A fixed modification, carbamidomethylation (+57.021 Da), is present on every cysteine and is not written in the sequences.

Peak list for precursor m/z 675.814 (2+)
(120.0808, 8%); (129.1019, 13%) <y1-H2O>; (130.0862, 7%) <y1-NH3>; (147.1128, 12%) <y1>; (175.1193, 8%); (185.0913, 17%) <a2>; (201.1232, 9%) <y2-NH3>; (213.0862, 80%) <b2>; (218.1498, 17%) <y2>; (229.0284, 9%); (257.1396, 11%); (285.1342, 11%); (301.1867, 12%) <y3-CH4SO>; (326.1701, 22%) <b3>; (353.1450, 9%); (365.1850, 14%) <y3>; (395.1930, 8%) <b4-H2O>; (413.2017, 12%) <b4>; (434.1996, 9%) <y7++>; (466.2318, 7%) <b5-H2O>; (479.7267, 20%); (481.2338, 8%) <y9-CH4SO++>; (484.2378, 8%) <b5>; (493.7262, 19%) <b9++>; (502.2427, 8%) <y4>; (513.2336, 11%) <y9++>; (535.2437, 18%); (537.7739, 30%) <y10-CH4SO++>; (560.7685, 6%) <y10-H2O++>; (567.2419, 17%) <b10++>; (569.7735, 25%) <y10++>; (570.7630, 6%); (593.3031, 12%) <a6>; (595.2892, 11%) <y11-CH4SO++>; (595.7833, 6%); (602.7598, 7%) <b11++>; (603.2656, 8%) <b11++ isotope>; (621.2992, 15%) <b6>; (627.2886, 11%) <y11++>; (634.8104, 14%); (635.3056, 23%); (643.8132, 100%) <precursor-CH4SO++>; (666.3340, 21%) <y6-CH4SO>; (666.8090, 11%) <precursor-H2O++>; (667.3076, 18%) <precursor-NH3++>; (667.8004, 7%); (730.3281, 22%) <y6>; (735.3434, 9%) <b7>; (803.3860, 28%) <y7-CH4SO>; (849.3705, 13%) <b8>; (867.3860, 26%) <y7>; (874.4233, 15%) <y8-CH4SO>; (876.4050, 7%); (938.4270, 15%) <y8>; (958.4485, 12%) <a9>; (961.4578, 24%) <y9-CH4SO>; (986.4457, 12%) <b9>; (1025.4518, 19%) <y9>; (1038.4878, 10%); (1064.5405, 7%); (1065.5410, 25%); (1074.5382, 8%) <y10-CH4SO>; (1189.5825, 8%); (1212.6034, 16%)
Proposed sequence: PDLSAHNNHM(ox)AK [very high]
Calculated mass: 1349.6146 Da; Matched intensity: 78%; Bonds covered: 11 of 11; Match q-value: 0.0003; From protein: Creatine kinase B-type (CKB, P12277); Protein's organism: Homo sapiens

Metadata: Source species: Homo sapiens. Sample details: material: frontal cortex; clinical group: Alzheimer's disease. Cleaved with trypsin. Acquired on Orbitrap Eclipse with HCD.